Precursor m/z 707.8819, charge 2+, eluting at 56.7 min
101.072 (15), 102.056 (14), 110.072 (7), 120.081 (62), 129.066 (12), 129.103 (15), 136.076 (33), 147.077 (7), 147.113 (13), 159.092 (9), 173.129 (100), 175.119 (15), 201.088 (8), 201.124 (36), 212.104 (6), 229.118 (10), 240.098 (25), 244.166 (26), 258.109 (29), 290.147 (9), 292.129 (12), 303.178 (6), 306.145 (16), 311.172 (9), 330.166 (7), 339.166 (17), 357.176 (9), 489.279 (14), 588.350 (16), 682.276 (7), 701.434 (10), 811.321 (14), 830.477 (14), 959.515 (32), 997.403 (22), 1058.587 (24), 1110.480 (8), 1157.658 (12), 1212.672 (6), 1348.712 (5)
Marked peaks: 175.119 -> y1+, 303.178 -> y3+, 489.279 -> y5+, 588.350 -> y6+, 701.434 -> y7+, 830.477 -> y8+, 959.515 -> y9+, 1058.587 -> y10+, 1157.658 -> y11+, 258.109 -> b2+, 357.176 -> b3+, 240.098 -> b2-H2O+, 339.166 -> b3-H2O+, 102.056 -> a1+, 101.072 -> immonium Q
Top hit: EQVVEEIVSVAGR
Estimated confidence: 0.99
PTMs: none; Elemental formula: C60H103N17O22; Mass error: +2.0 ppm; Intensity explained: 35%; Backbone bonds with an ion: 9 of 12; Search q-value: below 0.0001; Residues whose order the peaks leave open: E1-Q2, S9-V10, A11-G12

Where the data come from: Protease for the digest: trypsin. Fragmentation: HCD.